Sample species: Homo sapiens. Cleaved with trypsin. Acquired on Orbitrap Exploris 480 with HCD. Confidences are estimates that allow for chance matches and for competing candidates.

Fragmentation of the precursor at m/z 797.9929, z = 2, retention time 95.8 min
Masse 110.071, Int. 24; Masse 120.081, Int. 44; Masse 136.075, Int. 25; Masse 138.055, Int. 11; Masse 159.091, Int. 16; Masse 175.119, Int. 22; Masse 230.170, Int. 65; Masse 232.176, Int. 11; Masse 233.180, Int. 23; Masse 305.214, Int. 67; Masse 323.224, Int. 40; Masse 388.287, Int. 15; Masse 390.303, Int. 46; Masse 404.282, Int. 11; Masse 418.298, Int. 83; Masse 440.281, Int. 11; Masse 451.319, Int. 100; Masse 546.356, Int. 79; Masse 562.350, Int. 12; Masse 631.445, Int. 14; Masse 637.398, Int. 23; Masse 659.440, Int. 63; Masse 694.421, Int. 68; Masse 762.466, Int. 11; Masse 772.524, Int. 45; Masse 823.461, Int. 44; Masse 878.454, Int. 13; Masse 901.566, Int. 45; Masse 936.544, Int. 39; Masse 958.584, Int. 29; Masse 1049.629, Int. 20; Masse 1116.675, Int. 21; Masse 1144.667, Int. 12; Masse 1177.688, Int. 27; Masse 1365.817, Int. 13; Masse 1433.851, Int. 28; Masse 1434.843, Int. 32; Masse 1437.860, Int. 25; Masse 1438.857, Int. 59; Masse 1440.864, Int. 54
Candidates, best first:
#1 [TMTpro]-IQILEGWK[TMTpro]	confident
Modified residues: a TMTpro tag on the N-terminus and a TMTpro tag on K8 | Calculated monoisotopic mass: 1593.9740 Da | Bond coverage: 7 of 7 | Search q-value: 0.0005 | Protein match: NAD(P)H dehydrogenase [quinone] 1 (NQO1, P15559) | Location: 202-209 | Neutral mass: 1593.971 Da
What each peak is: 451.319 (y1), 637.398 (y2), 694.421 (y3), 823.461 (y4), 936.544 (y5), 1049.629 (y6), 1177.688 (y7), 418.298 (b1), 546.356 (b2), 659.440 (b3), 772.524 (b4), 901.566 (b5), 958.584 (b6), 1144.667 (b7), 390.303 (a1), 631.445 (a3), 1116.675 (a7), 159.091 (W immonium), 305.214 (whole tag)